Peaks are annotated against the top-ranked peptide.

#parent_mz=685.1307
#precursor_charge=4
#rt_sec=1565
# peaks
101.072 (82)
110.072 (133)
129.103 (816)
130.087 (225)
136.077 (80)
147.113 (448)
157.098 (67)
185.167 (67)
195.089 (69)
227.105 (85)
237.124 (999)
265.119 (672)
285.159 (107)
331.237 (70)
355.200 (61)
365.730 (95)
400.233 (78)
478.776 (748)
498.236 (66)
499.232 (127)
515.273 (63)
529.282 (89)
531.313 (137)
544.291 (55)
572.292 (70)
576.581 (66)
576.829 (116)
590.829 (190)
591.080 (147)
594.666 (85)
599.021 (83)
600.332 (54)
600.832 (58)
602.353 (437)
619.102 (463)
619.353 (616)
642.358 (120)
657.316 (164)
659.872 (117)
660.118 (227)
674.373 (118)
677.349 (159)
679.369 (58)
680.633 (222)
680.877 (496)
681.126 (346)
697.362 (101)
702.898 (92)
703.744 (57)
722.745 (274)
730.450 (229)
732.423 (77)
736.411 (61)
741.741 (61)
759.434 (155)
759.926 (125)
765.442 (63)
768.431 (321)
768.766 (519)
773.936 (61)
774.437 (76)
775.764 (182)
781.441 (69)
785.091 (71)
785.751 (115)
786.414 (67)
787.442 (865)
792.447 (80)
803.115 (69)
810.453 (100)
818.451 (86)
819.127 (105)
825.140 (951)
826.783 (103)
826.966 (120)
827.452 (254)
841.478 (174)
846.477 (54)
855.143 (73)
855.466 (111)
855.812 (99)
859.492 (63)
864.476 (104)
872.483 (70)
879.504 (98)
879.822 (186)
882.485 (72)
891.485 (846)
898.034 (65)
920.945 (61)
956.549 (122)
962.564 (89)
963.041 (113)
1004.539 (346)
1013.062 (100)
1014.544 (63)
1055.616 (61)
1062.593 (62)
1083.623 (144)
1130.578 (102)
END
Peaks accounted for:
m/z 237.124: a2+
m/z 825.140: y23+++
m/z 787.442: y22+++
m/z 891.485: b16++
m/z 129.103: y1-H2O+
m/z 478.776: y9++
m/z 265.119: b2+
m/z 619.353: y23++++ 13C
m/z 768.766: y21+++ 13C
m/z 680.877: p-NH3++++
m/z 619.102: y23++++
m/z 147.113: y1+
m/z 602.353: y6+
m/z 681.126: p-NH3++++ 13C
m/z 1004.539: b18++
m/z 768.431: y21+++
m/z 722.745: y20+++
m/z 730.450: y7+
m/z 660.118: y24++++ 13C
m/z 130.087: y1-NH3+
m/z 680.633: p-H2O++++
m/z 590.829: y11-H2O++
m/z 841.478: y15++
m/z 1083.623: y20++
m/z 531.313: y5+
m/z 110.072: H immonium
m/z 956.549: y9+
m/z 826.966: b15++
m/z 659.872: y24++++
m/z 864.476: b24+++
m/z 826.783: b23+++
m/z 879.504: y24+++
m/z 365.730: y7++
m/z 962.564: y17++
m/z 818.451: b15-NH3++
m/z 227.105: internal EP
m/z 594.666: b16+++
m/z 599.021: y16+++
m/z 136.077: Y immonium
m/z 400.233: y11+++
m/z 882.485: b16-H2O++
m/z 572.292: b5+
m/z 331.237: y3+
m/z 195.089: internal GH
m/z 803.115: b22+++
m/z 898.034: y16++
m/z 859.492: y8+
m/z 736.411: b20+++
m/z 355.200: internal PEK
m/z 703.744: y19+++
m/z 544.291: a5+
Top candidate: TYIGHGGKEIVERVLEPEKAAEAIK
Match confidence: 99%
Other candidates: none
Precursor error: +4.6 ppm; Backbone bonds with an ion: 19 of 24; Observed mass: 2736.494 Da; Residues whose order the peaks leave open: G7-K8, V11-V14, A21-E22

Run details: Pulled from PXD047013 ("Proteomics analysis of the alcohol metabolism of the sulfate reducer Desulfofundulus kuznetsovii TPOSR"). Source species: Desulfofundulus sp. TPOSR. Sample details: strain: TPOSR (DSM 110707); genome: GCF_011393055.1; material: cells; treatment: lactate (20 mM) as electron donor; time: mid-exponential phase. The enzyme used for digestion was trypsin. Fragmentation was carried out by HCD, with Orbitrap Exploris 480 as the instrument.